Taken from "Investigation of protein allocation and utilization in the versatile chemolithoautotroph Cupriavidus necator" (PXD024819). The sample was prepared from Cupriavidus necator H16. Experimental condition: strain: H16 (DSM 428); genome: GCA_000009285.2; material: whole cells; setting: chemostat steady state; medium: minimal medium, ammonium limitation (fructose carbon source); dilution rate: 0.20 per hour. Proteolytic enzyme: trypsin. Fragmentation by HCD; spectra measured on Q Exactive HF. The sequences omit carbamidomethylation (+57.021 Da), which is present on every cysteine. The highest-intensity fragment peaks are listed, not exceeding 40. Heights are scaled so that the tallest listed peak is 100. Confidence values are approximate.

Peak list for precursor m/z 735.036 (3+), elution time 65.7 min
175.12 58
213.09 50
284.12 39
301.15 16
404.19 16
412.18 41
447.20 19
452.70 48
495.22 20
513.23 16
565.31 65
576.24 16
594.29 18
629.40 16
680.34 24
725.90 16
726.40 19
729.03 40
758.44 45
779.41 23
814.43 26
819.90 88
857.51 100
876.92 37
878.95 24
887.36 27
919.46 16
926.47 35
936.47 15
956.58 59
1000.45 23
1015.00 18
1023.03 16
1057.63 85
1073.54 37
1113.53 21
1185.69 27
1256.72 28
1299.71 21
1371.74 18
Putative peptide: [+27.9949]-FRDEGRDILFFVDNIYR (moderate)
Fragment ions:
y1: 175.12
b3: 447.20
b7^2: 452.70
y4: 565.31
b4: 576.24
y5: 680.34
precursor-18^3: 729.03
y6: 779.41
y13^2: 814.43
b13^2: 819.90
b14^2: 876.92
y14^2: 878.95
b7-17: 887.36
y7: 926.47
y15^2: 936.47
b8-17: 1000.45
b16^2: 1015.00
y8: 1073.54
b9-17: 1113.53
y10: 1299.71